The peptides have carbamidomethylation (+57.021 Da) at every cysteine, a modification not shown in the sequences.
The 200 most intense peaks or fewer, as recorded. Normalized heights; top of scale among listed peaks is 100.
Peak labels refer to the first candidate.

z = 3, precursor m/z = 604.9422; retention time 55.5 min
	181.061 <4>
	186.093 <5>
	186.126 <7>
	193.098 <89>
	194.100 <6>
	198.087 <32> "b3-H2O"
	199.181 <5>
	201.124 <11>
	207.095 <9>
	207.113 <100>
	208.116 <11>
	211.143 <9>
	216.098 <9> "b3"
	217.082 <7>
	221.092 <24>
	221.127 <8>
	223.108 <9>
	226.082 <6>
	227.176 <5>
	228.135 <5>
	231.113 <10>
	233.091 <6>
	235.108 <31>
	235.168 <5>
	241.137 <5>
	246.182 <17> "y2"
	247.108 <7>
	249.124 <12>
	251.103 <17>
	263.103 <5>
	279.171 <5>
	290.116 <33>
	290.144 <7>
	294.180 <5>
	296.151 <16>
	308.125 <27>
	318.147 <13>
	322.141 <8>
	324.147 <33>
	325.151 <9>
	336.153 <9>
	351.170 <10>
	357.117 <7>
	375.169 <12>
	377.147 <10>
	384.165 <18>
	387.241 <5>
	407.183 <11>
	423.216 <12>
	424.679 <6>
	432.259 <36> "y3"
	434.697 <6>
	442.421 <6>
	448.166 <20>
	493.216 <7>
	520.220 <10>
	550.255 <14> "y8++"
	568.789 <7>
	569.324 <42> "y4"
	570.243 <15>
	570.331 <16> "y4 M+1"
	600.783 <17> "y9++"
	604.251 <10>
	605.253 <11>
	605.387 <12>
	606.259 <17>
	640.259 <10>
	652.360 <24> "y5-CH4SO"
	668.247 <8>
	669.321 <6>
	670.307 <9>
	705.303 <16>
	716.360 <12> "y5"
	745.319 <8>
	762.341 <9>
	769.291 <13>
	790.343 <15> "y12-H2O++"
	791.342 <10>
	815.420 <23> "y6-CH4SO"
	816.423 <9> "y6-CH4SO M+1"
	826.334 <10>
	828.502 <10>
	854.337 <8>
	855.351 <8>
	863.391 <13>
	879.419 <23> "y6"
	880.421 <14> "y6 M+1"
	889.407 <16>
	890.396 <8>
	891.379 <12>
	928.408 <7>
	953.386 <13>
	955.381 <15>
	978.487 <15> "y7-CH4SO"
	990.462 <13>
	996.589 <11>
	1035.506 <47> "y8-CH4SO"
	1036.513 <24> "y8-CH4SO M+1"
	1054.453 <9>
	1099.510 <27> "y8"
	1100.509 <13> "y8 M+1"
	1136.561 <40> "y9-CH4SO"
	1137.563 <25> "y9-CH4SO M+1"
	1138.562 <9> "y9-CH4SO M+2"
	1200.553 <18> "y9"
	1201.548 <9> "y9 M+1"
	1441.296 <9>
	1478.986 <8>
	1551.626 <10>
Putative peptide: ASGYSFTGYYM[Oxidation]HWVK (99%)
PTMs: oxidation on M11
Formula: C86H113N19O23S
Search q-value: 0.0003

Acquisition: Enzyme used for proteolysis: trypsin. The measurements used Q Exactive as the mass spectrometer and HCD for fragmentation.